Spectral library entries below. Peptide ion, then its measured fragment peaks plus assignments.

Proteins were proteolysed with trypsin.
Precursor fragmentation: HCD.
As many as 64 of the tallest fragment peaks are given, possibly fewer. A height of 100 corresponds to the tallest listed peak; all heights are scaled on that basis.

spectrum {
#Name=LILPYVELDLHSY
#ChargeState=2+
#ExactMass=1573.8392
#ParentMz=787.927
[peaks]
110.071 [17.3] "H immonium"
120.080 [9.6]
129.102 [5.4]
136.075 [14.3] "Y immonium"
143.117 [7.9]
166.085 [4.2]
182.080 [3.0] "y1"
183.148 [6.8] "internal LP-CO"
199.179 [100.0] "a2"
201.122 [2.2] "internal VE-CO"
211.143 [7.1] "internal LP"
225.097 [7.0] "internal HS"
227.174 [74.6] "b2"
228.133 [2.4]
229.117 [3.3] "internal VE"
233.127 [39.6] "internal PY-CO"
235.143 [5.4] "internal YV-CO"
251.149 [12.5] "internal LH"
256.201 [4.3]
261.122 [31.6] "internal PY"
263.138 [3.6] "internal YV"
269.112 [3.3] "y2"
284.196 [2.5]
320.171 [2.3] "internal LHS-H2O"
338.179 [3.9] "internal LHS"
360.190 [10.9] "internal PYV"
366.177 [3.0] "internal DLH"
374.206 [4.5] "internal LPY"
388.158 [9.2] "y3-H2O"
406.169 [16.0] "y3"
457.229 [2.2] "internal VELD"
461.242 [2.2]
489.234 [6.6] "internal PYVE"
501.244 [6.6] "y4-H2O"
519.255 [6.0] "y4"
558.260 [2.4]
602.318 [3.7] "internal PYVEL"
608.300 [4.8]
618.301 [2.9] "y10++"
634.281 [5.0] "y5"
671.346 [2.3]
695.339 [3.1]
699.328 [3.7]
707.370 [6.0]
717.342 [10.2] "internal PYVELD"
747.364 [4.6] "y6"
794.401 [3.8]
802.440 [2.5]
830.425 [4.7]
851.378 [2.3]
851.871 [3.8]
852.386 [3.1]
858.394 [6.3] "y7-H2O"
876.404 [7.1] "y7"
939.481 [3.7]
957.464 [6.0] "y8-H2O"
967.488 [5.5]
975.474 [9.6] "y8"
1054.523 [2.6]
1120.529 [2.4] "y9-H2O"
1138.532 [3.6] "y9"
1217.586 [2.7] "y10-H2O"
1235.593 [6.2] "y10"
1236.575 [5.4]
}
Confidence in the match: 0.99

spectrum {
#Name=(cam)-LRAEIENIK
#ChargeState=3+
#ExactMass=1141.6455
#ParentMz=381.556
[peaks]
84.044 [18.8] "E-H2O immonium"
84.081 [23.7] "K-NH3 immonium"
86.096 [100.0] "L/I immonium"
87.055 [6.2] "N immonium"
88.076 [50.8]
98.096 [12.5]
101.071 [6.4]
102.055 [20.8] "E immonium"
102.091 [2.8]
104.070 [6.0]
106.032 [2.6]
110.071 [2.7]
111.117 [2.5]
112.087 [2.8] "R-NH3 immonium"
115.086 [5.3]
120.081 [14.9]
127.086 [2.5]
129.102 [25.2] "y1-H2O"
130.050 [5.2]
130.086 [17.6] "y1-NH3"
136.076 [5.5]
141.102 [2.5]
143.118 [64.6] "a1"
147.113 [24.3] "y1"
149.024 [2.5]
157.133 [6.2]
173.092 [4.1] "internal AE-CO"
173.129 [3.7]
175.119 [6.0]
177.102 [2.6]
185.104 [2.7]
197.128 [6.2]
199.611 [3.2]
200.139 [7.8]
201.087 [2.8] "internal AE"
201.123 [2.6]
213.608 [4.6]
226.082 [4.9] "internal EN-H2O"
226.131 [3.8]
243.134 [2.5] "internal EI"
244.092 [7.0] "internal EN"
247.147 [5.5]
253.165 [21.8]
260.196 [6.5] "y2"
282.193 [2.7]
292.140 [3.1]
297.166 [7.2]
327.212 [2.9] "b2"
329.193 [2.4]
357.175 [4.9] "internal IEN"
357.213 [2.6] "y3-NH3"
374.240 [8.1] "y3"
398.251 [5.3] "b3"
425.223 [3.3]
426.206 [3.9]
454.278 [2.7]
482.272 [10.9]
485.271 [13.6] "y4-H2O"
486.777 [7.5] "y8++"
499.299 [6.8] "a4"
503.282 [12.8] "y4"
527.293 [16.5] "b4"
616.368 [3.1] "y5"
713.356 [5.2]
}
Confidence in the match: 0.85